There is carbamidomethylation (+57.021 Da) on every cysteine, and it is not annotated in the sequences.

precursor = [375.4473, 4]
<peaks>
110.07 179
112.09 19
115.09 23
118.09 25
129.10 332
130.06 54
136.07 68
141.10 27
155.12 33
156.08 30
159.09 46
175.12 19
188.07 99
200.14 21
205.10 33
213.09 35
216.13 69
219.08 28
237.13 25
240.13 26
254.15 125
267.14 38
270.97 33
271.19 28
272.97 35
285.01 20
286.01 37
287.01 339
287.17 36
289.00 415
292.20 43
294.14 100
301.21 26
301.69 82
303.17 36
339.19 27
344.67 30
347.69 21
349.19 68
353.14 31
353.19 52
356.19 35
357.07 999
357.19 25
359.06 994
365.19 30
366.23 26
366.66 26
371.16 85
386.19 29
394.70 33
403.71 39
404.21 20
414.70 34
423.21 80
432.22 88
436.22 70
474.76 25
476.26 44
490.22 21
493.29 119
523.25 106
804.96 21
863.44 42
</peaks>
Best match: KQVHPDTGISSKAM (prob. 0.99)
Modifications: none
Elemental formula: C63H107N19O21S
Calculated mass: 1497.7610 Da
Backbone bonds with an ion: 7 of 13
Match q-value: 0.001
Observed mass: 1497.760 Da
Explained peaks: [(110.07, "imm. H"), (240.13, "b2-17"), (344.67, "b6-17^2"), (349.19, "y3"), (353.19, "b6^2"), (394.70, "b7-18^2"), (403.71, "b7^2"), (423.21, "b8-18^2"), (432.22, "b8^2"), (436.22, "y4"), (476.26, "b4-17"), (493.29, "b4"), (523.25, "y5"), (863.44, "b8")]

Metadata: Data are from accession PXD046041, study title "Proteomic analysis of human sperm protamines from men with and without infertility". Sample from Homo sapiens. Experimental condition: material: sperm; extract: acid-extracted protamines, gel bands of protamine 1 and 2. The peptides come from proteins digested with chymotrypsin. Spectra from Orbitrap Fusion Lumos.